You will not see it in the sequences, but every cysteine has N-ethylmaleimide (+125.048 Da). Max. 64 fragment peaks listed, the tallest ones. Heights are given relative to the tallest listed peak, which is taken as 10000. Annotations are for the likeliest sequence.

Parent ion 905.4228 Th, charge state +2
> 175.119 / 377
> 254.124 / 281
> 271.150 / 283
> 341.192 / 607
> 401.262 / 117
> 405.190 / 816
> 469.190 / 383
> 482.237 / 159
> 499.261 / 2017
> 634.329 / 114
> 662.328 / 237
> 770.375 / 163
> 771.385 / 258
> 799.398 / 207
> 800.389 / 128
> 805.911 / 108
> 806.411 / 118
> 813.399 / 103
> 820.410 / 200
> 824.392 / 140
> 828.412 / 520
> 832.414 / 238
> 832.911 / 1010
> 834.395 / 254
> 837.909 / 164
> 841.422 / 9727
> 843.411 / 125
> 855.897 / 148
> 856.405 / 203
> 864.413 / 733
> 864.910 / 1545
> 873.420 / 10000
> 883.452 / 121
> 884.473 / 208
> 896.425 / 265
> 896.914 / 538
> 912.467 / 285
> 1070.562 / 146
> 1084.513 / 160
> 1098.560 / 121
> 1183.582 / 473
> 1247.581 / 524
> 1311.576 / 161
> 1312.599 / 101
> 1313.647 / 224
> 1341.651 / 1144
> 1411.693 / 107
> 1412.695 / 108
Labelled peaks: 175.119 = y1, 254.124 = b2-NH3, 271.150 = b2, 405.190 = y3-CH4SO, 469.190 = y3, 482.237 = b4-NH3, 499.261 = b4, 634.329 = a5, 662.328 = b5, 873.420 = precursor-CH4SO++, 884.473 = a7, 896.425 = precursor-H2O++, 896.914 = precursor-NH3++, 912.467 = b7, 1084.513 = y9-CH4SO, 1098.560 = b9, 1247.581 = y10-CH4SO, 1311.576 = y10, 1341.651 = b11
ID: NRLDYHISVQDM(+15.99)M(+15.99)R (prob. 0.99)
Mods: oxidation on M12 and oxidation on M13
Molecular formula: C74H120N24O25S2
Calculated monoisotopic mass: 1808.8298 Da
Precursor error: +0.7 ppm
Share of listed intensity explained: 50%
Backbone bonds with an ion: 7 of 13
Organism: Rattus norvegicus

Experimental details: organism=Rattus norvegicus. Sample conditions: material: cardiac mitochondria; treatment: ex vivo ischemia-reperfusion; medium: hyperglycemic Krebs-Henseleit buffer. Proteins were cut into peptides with trypsin. Spectrometer: Q Exactive HF.